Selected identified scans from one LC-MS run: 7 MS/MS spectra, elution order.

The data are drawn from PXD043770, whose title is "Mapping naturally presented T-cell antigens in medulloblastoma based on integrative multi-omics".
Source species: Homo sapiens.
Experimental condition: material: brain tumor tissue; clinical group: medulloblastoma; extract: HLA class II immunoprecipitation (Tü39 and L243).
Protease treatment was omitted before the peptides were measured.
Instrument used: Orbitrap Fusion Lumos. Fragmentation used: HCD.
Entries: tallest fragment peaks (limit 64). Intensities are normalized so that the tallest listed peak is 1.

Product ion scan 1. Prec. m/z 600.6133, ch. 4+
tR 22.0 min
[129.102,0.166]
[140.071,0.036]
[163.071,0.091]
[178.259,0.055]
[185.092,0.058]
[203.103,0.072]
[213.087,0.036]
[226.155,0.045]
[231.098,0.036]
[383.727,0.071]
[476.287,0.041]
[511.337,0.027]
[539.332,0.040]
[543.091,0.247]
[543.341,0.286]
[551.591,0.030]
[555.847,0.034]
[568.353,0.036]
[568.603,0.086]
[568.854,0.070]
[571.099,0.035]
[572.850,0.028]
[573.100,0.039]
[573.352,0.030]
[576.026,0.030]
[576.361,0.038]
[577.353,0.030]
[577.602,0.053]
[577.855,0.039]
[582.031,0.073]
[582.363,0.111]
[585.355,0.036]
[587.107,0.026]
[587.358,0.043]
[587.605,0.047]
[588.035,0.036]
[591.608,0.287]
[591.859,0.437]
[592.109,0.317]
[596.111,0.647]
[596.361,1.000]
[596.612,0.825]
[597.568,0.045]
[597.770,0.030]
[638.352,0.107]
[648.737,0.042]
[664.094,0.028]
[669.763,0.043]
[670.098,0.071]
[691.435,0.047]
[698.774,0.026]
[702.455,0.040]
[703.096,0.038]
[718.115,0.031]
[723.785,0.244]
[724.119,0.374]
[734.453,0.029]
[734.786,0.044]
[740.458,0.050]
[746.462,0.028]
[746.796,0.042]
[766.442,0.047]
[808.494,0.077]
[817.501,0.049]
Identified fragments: 163.071: y2 | 638.352: y6 | 766.442: y7 | 383.727: y7++ | 648.737: y16+++ | 691.435: y17+++ | 723.785: y18+++ | 543.091: y18++++ | 568.353: y19++++ | 231.098: b2 | 817.501: b13++ | 588.035: b14+++ | 746.462: b18+++ | 213.087: b2-H2O | 808.494: b13-H2O++ | 203.103: a2 | 596.111: precursor-H2O++++ | 596.361: precursor-NH3++++ | 476.287: internal-SFKL | 543.341: y18++++ iso1 | 568.603: y19++++ iso1 | 568.854: y19++++ iso2 | 596.612: precursor-NH3++++ iso1 | 724.119: y18+++ iso1 | 746.796: b18+++ iso1
Best match: ETPKKKKKRFSFKKSFKLSG (probable, 90%)
Elemental formula: C112H187N31O27
Calculated monoisotopic mass: 2398.4213 Da
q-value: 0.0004
Protein: Myristoylated alanine-rich C-kinase substrate (MARCKS, P29966)

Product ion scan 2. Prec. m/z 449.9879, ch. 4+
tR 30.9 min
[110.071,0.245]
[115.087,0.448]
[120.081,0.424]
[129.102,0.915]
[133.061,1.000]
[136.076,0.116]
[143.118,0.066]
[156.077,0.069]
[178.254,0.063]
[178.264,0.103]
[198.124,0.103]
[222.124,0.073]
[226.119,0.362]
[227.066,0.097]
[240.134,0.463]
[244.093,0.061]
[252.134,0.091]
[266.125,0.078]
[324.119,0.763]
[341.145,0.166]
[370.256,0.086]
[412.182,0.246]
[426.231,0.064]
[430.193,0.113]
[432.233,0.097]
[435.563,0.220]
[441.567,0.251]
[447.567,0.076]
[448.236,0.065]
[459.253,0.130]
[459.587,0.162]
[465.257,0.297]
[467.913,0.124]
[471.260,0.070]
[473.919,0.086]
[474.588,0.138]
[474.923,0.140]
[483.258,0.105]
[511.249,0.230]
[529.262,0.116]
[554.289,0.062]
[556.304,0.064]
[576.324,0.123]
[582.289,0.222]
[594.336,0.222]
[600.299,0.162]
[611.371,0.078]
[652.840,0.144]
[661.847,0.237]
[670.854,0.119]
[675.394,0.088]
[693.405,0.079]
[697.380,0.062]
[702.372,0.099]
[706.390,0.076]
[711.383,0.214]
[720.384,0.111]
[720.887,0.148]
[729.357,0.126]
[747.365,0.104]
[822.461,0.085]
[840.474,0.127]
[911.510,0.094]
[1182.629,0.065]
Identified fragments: 133.061: y1 | 430.193: b4 | 529.262: b5 | 600.299: b6 | 747.365: b7 | 556.304: b10++ | 670.854: b12++ | 447.567: b12+++ | 720.384: b13++ | 244.093: y2-NH3 | 341.145: y3-NH3 | 240.134: b2-H2O | 412.182: b4-H2O | 511.249: b5-H2O | 582.289: b6-H2O | 729.357: b7-H2O | 661.847: b12-H2O++ | 711.383: b13-H2O++ | 110.071: immonium H | 120.081: immonium F | 720.887: b13++ iso1
Best match: EKGDVAFVKHQTVPQN (confident, 99%)
Elemental formula: C79H125N23O25
Calculated monoisotopic mass: 1795.9217 Da
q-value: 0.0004
Protein: Serotransferrin (TF, P02787)

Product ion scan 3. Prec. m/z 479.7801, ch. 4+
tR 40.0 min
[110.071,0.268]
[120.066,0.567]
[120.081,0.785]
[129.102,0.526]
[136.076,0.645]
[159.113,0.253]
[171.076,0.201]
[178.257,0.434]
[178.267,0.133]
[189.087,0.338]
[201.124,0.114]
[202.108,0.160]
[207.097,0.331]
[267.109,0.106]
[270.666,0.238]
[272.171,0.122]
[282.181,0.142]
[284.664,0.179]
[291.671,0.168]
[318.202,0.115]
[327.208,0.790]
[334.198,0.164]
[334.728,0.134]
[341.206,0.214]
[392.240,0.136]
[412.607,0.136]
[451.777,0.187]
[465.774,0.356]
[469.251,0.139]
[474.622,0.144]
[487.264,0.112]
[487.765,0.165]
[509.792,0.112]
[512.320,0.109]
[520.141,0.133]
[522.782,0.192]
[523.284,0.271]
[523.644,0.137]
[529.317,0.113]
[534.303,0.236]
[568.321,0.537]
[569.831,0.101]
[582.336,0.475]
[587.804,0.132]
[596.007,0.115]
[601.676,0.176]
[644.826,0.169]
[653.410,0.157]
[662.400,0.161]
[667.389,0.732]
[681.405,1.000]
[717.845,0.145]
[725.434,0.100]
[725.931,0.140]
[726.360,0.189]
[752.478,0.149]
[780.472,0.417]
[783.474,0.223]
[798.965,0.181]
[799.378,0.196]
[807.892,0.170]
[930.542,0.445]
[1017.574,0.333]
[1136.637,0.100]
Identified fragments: 120.066: y1 | 207.097: y2 | 1136.637: y10 | 601.676: y16+++ | 582.336: b5 | 291.671: b5++ | 681.405: b6 | 341.206: b6++ | 780.472: b7 | 725.434: b13++ | 189.087: y2-H2O | 653.410: a6 | 752.478: a7 | 469.251: internal-PRNT | 568.321: internal-PRNTV | 667.389: internal-PRNTVV | 120.081: immonium F | 725.931: b13++ iso1
Best match: IPRNTVVPTKKSQIFST (probable, 90%)
Elemental formula: C86H146N24O25
Calculated monoisotopic mass: 1915.0891 Da
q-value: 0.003
Protein: Endoplasmic reticulum chaperone BiP (HSPA5, P11021)

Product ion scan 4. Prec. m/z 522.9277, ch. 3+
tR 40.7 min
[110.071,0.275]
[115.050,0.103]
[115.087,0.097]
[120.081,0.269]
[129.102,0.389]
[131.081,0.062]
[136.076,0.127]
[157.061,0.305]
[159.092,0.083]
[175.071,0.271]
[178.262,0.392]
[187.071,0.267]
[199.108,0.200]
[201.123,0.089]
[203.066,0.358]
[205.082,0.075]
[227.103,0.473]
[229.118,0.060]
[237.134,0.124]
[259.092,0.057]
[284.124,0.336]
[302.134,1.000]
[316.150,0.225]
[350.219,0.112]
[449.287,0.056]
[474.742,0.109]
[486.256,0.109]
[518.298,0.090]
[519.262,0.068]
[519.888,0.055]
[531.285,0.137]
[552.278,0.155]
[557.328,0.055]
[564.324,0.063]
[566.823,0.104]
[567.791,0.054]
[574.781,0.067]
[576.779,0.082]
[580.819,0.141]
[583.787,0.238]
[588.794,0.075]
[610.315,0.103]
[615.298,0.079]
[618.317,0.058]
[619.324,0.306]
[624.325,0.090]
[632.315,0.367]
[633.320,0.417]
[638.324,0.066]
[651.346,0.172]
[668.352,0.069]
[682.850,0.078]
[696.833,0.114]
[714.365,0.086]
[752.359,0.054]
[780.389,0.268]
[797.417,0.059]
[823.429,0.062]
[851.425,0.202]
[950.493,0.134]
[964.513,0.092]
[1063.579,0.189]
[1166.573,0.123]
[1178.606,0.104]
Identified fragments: 205.082: y2 | 302.134: y3 | 576.779: y10++ | 682.850: y12++ | 203.066: b2 | 316.150: b3 | 552.278: b5 | 651.346: b6 | 780.389: b7 | 519.262: b9++ | 1166.573: b10 | 583.787: b10++ | 633.320: b11++ | 187.071: y2-H2O | 284.124: y3-H2O | 574.781: b10-H2O++ | 175.071: a2 | 199.108: internal-PE-CO | 201.123: internal-DI-CO | 227.103: internal-PE | 229.118: internal-DI | 237.134: internal-VH | 259.092: internal-EE | 350.219: internal-IVH | 449.287: internal-IVHV | 486.256: internal-VEKE | 110.071: immonium H
Best match: SDIVHVEKEEVPEG (confident, 99%)
Elemental formula: C67H107N17O26
Calculated monoisotopic mass: 1565.7573 Da
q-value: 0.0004
Protein: Bcl-2-like protein 13 (BCL2L13, Q9BXK5)

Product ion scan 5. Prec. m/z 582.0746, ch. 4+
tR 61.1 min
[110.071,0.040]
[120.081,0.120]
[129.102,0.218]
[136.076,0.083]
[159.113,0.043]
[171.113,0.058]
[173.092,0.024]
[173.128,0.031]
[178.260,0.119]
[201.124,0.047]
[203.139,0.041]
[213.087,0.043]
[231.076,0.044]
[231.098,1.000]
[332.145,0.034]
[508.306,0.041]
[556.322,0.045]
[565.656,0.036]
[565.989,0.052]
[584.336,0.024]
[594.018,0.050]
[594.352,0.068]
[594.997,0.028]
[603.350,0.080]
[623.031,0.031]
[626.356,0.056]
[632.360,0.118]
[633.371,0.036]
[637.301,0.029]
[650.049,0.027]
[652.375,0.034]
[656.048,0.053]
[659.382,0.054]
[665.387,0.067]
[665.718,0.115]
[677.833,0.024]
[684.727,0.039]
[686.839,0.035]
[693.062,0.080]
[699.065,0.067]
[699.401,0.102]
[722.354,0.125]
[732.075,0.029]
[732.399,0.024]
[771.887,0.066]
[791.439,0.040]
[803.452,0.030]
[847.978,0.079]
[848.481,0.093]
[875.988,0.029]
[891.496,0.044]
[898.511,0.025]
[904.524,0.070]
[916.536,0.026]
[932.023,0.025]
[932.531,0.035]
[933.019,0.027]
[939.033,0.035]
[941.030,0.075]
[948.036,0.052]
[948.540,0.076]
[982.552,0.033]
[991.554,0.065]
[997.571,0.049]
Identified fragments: 231.098: y2 | 332.145: y3 | 171.113: b2 | 916.536: b8 | 508.306: b9++ | 665.387: b11++ | 791.439: b13++ | 847.978: b14++ | 565.656: b14+++ | 904.524: b15++ | 603.350: b15+++ | 948.036: b16++ | 632.360: b16+++ | 997.571: b17++ | 699.065: b18+++ | 213.087: y2-H2O | 939.033: b16-H2O++ | 173.128: internal-IS-CO | 201.124: internal-IS | 110.071: immonium H | 120.081: immonium F | 565.989: b14+++ iso1 | 699.401: b18+++ iso1 | 848.481: b14++ iso1 | 948.540: b16++ iso1
Best match: IGFSNRIKVWKDHLISVTPD (confident, 99%)
Elemental formula: C107H169N29O29
Calculated monoisotopic mass: 2324.2641 Da
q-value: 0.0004
Protein: Inter-alpha-trypsin inhibitor heavy chain H5 (ITIH5, Q86UX2)

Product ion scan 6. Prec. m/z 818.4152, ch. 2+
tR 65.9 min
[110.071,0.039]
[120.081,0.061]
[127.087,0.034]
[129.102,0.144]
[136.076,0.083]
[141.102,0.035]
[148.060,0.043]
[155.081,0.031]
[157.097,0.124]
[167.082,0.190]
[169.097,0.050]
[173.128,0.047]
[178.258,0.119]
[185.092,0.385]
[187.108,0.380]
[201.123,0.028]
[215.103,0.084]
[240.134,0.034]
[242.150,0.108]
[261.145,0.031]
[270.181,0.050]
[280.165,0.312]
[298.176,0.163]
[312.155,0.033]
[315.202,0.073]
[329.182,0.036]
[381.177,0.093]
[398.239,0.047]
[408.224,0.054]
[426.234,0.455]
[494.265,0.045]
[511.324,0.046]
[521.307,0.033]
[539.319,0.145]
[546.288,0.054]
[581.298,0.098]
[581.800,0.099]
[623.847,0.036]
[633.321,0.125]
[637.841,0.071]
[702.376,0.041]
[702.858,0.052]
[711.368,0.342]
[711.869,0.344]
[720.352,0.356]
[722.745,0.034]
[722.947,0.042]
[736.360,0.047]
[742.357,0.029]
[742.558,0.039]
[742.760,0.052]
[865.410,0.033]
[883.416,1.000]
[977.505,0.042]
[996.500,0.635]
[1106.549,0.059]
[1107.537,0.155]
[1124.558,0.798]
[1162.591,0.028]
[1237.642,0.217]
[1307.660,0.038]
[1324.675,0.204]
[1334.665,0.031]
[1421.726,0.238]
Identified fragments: 148.060: y1 | 261.145: y2 | 546.288: y4 | 633.321: y5 | 720.352: y6 | 883.416: y7 | 996.500: y8 | 1124.558: y9 | 1237.642: y10 | 1324.675: y11 | 1421.726: y12 | 711.368: y12++ | 215.103: b2 | 312.155: b3 | 865.410: y7-H2O | 1106.549: y9-H2O | 1107.537: y9-NH3 | 1307.660: y11-NH3 | 702.858: y12-NH3++ | 381.177: b4-H2O | 494.265: b5-H2O | 187.108: a2 | 157.097: internal-PS-CO | 167.082: internal-PS-H2O | 173.128: internal-SI-CO | 185.092: internal-PS | 201.123: internal-SI | 242.150: internal-IQ | 280.165: internal-PSI-H2O | 298.176: internal-PSI | 329.182: internal-SIQ | 426.234: internal-PSIQ | 539.319: internal-PSIQI | 136.076: immonium Y | 711.869: y12++ iso1
Best match: DVPSIQIYSSRELE (confident, 99%)
Elemental formula: C71H114N18O26
Calculated monoisotopic mass: 1634.8152 Da
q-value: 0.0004
Protein: CLIP-associating protein 2 (CLASP2, O75122)

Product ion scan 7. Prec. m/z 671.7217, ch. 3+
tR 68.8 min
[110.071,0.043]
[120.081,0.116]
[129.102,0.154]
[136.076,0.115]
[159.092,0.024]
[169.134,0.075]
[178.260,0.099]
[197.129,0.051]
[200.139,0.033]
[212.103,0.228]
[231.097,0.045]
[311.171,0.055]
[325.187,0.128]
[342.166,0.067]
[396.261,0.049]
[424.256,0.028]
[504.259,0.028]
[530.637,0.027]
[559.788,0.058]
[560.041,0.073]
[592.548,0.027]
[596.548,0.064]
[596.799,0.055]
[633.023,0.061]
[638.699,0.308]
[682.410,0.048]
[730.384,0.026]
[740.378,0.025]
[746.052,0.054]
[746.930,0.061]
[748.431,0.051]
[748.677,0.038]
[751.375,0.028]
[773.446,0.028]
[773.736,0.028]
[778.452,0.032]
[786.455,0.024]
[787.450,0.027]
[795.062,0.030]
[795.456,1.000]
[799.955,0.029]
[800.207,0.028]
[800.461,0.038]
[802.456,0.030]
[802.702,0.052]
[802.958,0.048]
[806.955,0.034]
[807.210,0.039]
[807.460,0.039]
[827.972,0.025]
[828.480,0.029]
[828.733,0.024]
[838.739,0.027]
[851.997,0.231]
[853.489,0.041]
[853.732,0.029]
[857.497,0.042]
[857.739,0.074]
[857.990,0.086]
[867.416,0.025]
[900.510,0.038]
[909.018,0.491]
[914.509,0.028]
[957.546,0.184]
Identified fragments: 342.166: y3 | 682.410: y12++ | 746.930: y13++ | 795.456: y14++ | 851.997: y15++ | 909.018: y16++ | 957.546: y17++ | 638.699: y17+++ | 197.129: b2 | 311.171: b3 | 424.256: b4 | 786.455: y14-H2O++ | 900.510: y16-NH3++ | 169.134: a2 | 396.261: a4 | 212.103: internal-PN | 325.187: internal-PNL
Best match: VPNLPEISSIRRVPLPPE (probable, 90%)
Elemental formula: C91H153N25O26
Calculated monoisotopic mass: 2012.1419 Da
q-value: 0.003
Protein: Nuclear pore complex protein Nup155 (NUP155, O75694)